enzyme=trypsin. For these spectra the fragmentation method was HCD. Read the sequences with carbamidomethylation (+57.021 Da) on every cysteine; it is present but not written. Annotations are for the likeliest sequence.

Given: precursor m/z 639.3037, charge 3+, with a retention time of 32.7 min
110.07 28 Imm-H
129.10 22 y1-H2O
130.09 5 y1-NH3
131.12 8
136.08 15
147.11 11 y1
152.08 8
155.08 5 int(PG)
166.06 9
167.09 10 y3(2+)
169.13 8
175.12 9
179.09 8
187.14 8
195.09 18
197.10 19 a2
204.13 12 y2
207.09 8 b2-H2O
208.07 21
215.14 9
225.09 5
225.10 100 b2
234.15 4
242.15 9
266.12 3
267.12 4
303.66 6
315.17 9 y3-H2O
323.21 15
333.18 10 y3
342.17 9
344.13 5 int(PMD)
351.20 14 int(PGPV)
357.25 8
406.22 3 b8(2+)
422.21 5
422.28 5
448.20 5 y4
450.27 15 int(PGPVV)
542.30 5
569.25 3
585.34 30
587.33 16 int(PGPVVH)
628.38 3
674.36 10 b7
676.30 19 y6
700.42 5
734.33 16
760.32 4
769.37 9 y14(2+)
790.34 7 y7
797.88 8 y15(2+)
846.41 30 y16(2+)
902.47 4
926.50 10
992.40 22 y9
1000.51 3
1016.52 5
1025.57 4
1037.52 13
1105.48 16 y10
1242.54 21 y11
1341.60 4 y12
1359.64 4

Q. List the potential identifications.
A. SHPGPVVHISDNPMDEGK
Probability: 99%

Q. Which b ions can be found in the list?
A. b2, b7 and b8.

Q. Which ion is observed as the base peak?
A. The ion b2 gives the peak at m/z 225.10; it corresponds to the first 2 residues (SH), charge 1+.

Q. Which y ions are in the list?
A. y1, y2, y3, y4, y6, y7, y9, y10, y11, y12, y14, y15 and y16.